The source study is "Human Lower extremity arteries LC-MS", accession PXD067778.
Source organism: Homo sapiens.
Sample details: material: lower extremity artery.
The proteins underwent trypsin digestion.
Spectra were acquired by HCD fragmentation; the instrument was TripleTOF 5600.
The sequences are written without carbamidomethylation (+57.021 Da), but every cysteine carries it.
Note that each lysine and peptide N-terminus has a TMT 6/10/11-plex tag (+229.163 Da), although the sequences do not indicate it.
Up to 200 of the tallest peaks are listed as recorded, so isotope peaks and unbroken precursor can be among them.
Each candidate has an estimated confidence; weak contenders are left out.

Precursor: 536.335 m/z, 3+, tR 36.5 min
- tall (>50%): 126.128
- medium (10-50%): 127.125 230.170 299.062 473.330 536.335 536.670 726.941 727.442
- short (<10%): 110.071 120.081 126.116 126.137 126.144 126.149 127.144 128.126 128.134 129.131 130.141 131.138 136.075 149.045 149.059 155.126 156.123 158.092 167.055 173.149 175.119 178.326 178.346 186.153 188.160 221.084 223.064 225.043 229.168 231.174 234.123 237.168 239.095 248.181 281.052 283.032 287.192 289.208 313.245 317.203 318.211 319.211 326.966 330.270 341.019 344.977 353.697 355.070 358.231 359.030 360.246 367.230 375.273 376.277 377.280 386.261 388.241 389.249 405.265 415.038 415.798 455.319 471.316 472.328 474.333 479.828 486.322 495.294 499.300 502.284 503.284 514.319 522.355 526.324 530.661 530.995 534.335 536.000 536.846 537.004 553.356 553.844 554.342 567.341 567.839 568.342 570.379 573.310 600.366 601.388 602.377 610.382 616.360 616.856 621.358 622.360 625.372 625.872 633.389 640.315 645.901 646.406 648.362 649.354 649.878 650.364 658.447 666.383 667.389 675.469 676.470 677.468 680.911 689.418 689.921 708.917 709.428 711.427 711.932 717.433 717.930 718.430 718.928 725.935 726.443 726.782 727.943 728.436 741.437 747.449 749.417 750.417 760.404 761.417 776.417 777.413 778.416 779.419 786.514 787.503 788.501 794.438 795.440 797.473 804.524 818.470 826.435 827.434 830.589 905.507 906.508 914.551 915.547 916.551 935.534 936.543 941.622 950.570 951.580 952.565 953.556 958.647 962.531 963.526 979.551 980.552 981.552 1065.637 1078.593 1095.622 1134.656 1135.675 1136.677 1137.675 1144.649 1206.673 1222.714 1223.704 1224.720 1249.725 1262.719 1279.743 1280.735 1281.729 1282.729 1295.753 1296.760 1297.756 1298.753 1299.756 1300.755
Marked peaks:
reporter 126.128
reporter 127.125
intact tag 230.170
y2+ 473.330
precursor+++ 536.335
precursor+++ M+1 536.670
reporter 130.141
reporter 131.138
b3+ 502.284
y1+ 376.277
b5+ 777.413
reporter 129.131
reporter 128.134
b6++ 567.839
b1+ 317.203
b4+ 649.354
y2+ M+1 474.333
b2+ 388.241
a4+ 621.358
precursor+++ M+2 537.004
y7++ 645.901
a1+ 289.208
b6++ M+1 568.342
b5+ M+1 778.416
intact tag M+1 231.174
a5+ 749.417
y2-H2O+ 455.319
y6++ 610.382
immonium F 120.081
a2+ 360.246
y5++ 553.356
y3++ 415.798
precursor-NH3+++ 530.661
y3+ 830.589
b4+ M+1 650.364
y7++ M+1 646.406
reporter 128.126
b3+ M+1 503.284
y4++ 479.828
a4+ M+1 622.360
y1+ M+1 377.280
y4+ 958.647
y4-NH3++ 471.316
precursor-NH3+++ M+1 530.995
reporter 126.116
a5+ M+1 750.417
y2++ 237.168
y4-NH3+ 941.622
b7++ M+1 616.856
b7++ 616.360
b5+ M+2 779.419
Candidates, best first:
1. SANFQKPK	99%
PTMs: only the fixed ones; Matched intensity: 54%; Bond coverage: 7 of 7; Neutral mass: 1605.983 Da; Residues the ladder does not order: none